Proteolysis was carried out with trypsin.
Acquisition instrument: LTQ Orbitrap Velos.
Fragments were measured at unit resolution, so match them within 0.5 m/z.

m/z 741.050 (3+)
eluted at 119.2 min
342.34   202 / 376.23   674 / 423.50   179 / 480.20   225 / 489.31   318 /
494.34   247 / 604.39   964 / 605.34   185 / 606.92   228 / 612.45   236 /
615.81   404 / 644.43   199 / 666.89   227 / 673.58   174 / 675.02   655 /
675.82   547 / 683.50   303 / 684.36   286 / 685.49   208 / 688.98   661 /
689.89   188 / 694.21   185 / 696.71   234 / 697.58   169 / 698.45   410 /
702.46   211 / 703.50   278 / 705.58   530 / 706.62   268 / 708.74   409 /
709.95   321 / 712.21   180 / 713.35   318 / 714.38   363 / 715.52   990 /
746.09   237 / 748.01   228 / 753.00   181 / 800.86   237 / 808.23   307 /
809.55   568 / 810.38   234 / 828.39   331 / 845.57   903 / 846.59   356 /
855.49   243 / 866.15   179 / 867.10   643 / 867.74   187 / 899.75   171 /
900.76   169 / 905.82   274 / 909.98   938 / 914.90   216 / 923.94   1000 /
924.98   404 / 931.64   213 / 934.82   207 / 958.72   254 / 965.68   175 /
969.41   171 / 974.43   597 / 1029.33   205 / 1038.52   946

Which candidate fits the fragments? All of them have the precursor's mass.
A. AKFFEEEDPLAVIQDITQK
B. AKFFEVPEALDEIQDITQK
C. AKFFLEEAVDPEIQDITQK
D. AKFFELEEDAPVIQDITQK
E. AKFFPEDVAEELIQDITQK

E.

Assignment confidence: 99%
Annotated peaks: 923.94 (b16++) | 604.39 (y5) | 1038.52 (b18++) | 845.57 (y7) | 376.23 (y3) | 688.98 (b12++) | 867.10 (b15++) | 974.43 (b17++) | 809.55 (b14++) | 846.59 (y7 M+1) | 489.31 (y4) | 958.72 (y8) | 494.34 (b4) | 702.46 (b6-H2O) | 644.43 (y11++) | 694.21 (y12++) | 605.34 (y5 M+1) | 423.50 (y7++)